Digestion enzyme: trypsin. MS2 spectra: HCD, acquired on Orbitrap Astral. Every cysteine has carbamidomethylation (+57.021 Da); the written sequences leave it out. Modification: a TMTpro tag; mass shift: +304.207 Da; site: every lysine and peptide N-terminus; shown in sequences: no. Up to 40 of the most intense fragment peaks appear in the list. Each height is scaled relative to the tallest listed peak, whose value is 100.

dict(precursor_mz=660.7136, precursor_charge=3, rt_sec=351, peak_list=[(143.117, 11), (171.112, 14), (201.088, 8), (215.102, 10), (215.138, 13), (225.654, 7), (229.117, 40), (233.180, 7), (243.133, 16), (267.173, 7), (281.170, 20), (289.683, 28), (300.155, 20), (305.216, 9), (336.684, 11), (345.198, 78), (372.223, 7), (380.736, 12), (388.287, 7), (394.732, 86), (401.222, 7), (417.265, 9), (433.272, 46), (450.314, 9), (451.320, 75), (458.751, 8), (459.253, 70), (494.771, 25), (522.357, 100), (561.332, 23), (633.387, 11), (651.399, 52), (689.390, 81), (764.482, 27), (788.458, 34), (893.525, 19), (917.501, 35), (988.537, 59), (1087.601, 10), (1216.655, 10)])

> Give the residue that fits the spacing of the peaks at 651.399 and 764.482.
Observed 113.083, residue mass 113.084, matched to leucine or isoleucine (L/I).

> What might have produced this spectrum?
1. QQQVEAVELEAK (99%)

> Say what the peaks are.
451.320,y1
522.357,y2
651.399,y3
764.482,y4
893.525,y5
433.272,b1
561.332,b2
689.390,b3
788.458,b4
917.501,b5
988.537,b6
1087.601,b7
1216.655,b8
633.387,y3-H2O
143.117,int. AV-CO
171.112,int. AV
201.088,int. EA
215.138,int. EL-CO
229.117,int. VE
243.133,int. EL
300.155,int. VEA
305.216,intact tag